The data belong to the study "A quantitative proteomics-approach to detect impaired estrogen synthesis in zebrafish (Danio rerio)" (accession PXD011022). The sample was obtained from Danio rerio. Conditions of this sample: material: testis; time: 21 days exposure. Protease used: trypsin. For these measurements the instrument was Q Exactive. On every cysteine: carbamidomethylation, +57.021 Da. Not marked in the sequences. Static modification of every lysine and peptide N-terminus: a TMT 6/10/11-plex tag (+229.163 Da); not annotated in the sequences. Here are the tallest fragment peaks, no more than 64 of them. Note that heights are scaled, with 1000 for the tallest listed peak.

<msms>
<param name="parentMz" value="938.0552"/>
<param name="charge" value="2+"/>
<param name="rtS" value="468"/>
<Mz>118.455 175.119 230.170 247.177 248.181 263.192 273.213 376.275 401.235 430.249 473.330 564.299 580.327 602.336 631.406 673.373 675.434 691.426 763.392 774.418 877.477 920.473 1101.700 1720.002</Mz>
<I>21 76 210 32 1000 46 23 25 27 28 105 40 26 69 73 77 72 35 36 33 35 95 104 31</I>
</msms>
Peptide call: AETAATPSSKPK [0.99]
Mods: only the fixed ones
Elemental formula: C74[13C]12H146N17[15N]3O25
Precursor error: -6.6 ppm
Explained intensity: 29%
Cleavages seen: 6 of 11
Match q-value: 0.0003
Source protein: H1.0 linker histone (h1-0, Q6NYV3)
Species: Danio rerio
Residues the ladder does not order: A1-E2, T3-A4, P7-K10
Peaks accounted for: y1 (376.275), y2 (473.330), y6 (1101.700), b2 (430.249), b4 (602.336), b5 (673.373), b6 (774.418), a1 (273.213), whole tag (230.170)